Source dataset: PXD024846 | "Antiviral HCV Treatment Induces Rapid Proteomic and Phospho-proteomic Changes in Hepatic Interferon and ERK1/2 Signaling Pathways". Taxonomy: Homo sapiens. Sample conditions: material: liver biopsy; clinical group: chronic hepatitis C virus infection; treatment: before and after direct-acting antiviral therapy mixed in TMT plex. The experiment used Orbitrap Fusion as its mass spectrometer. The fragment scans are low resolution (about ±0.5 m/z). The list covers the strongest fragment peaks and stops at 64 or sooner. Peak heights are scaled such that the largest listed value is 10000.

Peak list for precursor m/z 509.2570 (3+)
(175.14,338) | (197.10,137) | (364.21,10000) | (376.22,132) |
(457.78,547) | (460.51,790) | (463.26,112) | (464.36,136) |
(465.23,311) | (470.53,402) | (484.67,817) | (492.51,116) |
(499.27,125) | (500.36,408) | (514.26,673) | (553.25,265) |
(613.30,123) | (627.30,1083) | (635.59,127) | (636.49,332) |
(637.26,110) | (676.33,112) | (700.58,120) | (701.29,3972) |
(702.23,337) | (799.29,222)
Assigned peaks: none made
Top hit: unknown